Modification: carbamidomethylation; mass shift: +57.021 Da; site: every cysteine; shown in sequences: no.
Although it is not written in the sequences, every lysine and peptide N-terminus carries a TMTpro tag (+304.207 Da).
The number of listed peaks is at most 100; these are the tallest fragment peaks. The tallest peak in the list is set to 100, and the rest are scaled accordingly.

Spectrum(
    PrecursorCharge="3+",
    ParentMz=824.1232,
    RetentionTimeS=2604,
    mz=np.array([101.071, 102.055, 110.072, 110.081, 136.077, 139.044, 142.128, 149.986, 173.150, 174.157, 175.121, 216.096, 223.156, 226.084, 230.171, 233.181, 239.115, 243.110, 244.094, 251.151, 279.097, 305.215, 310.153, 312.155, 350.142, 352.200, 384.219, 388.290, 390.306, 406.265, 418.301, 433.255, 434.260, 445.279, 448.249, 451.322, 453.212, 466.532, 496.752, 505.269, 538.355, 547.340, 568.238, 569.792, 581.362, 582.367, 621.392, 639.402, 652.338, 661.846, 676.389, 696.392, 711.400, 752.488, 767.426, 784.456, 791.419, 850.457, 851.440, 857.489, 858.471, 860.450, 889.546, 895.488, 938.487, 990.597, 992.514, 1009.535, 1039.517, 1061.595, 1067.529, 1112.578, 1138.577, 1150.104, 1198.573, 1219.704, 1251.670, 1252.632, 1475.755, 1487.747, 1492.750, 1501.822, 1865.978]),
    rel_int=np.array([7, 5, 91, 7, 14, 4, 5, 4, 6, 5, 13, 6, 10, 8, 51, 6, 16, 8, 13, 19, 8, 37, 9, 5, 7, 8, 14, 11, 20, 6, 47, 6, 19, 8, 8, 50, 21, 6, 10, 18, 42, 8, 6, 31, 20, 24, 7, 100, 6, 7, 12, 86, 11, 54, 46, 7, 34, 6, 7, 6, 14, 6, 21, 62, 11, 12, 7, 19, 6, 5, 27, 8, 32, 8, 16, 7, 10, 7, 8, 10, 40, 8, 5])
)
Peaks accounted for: 451.32 = y1, 538.36 = y2, 639.40 = y3, 752.49 = y4, 889.55 = y5, 445.28 = y5(2+), 990.60 = y6, 1219.70 = y9, 418.30 = b1, 581.36 = b2, 696.39 = b3, 767.43 = b4, 895.49 = b5, 1009.54 = b6, 1138.58 = b7, 1251.67 = b8, 621.39 = y3-H2O, 992.51 = b6-NH3, 390.31 = a1, 223.16 = internal HL-CO, 226.08 = internal NE-H2O, 239.12 = internal TH, 243.11 = internal QN, 244.09 = internal NE, 251.15 = internal HL, 279.10 = internal YD, 310.15 = internal ATH, 352.20 = internal THL, 101.07 = imm. Q, 102.06 = imm. E, 110.07 = imm. H, 136.08 = imm. Y, 305.22 = cleaved tag
Possible identities:
#1 IYDAQNELSAATHLTSK: 0.99
Modifications: only the fixed ones; Theoretical neutral mass: 2469.3360 Da; Precursor error: +4.7 ppm; Explained intensity: 61%; Bond coverage: 14 of 16; Measured neutral mass: 2469.348 Da

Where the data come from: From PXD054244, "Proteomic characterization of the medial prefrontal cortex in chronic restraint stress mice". Source organism: Mus musculus. The sample: material: medial prefrontal cortex. Protease for the digest: trypsin. Spectra were acquired on Orbitrap Fusion Lumos.